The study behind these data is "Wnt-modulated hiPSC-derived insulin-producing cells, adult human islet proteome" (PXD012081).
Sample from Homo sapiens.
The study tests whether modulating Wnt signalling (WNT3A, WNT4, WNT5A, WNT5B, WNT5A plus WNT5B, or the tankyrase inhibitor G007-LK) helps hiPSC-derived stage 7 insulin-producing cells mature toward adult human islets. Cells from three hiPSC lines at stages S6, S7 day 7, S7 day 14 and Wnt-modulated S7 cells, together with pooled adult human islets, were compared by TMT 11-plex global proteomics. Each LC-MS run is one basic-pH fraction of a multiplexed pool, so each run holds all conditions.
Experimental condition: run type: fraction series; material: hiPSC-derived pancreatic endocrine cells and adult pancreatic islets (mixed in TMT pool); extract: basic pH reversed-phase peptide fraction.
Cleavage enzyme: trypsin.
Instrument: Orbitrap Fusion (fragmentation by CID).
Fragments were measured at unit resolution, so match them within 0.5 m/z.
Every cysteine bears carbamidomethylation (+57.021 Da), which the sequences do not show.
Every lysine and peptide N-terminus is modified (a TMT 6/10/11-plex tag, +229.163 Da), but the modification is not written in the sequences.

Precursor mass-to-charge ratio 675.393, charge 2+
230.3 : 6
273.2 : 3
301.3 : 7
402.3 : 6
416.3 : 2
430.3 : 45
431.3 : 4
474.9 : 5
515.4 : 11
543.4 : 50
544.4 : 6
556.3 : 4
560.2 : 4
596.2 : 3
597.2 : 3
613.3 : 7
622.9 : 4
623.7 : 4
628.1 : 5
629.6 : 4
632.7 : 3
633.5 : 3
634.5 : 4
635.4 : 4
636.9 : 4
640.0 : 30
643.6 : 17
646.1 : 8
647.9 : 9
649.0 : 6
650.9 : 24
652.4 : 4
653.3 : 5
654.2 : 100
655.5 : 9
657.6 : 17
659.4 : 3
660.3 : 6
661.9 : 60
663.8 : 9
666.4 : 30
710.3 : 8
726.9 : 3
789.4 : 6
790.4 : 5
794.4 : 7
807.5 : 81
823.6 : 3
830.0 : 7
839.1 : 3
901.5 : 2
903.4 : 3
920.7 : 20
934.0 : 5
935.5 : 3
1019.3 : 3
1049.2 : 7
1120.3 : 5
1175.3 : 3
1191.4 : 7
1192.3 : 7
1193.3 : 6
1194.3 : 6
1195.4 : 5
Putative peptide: AELPPGPGAVGR (confident, 99%)
Modifications: only the fixed ones; Molecular formula: C57[13C]4H101N16[15N]O17; Share of listed intensity explained: 42%; Backbone bonds with an ion: 6 of 11; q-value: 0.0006; From protein: Translation initiation factor eIF2B subunit delta (EIF2B4, Q9UI10); Position in protein: 18-29; Protein's organism: Homo sapiens; Residues whose order the peaks leave open: P7-R12
What each peak is:
273.2,a1
301.3,b1
430.3,b2
431.3,b2 13C
515.4,a3
543.4,b3
544.4,b3 13C
556.3,y6
596.2,y7-NH3
613.3,y7
640.0,b4
666.4,precursor-H2O++
710.3,y8
794.4,b6
807.5,y9
920.7,y10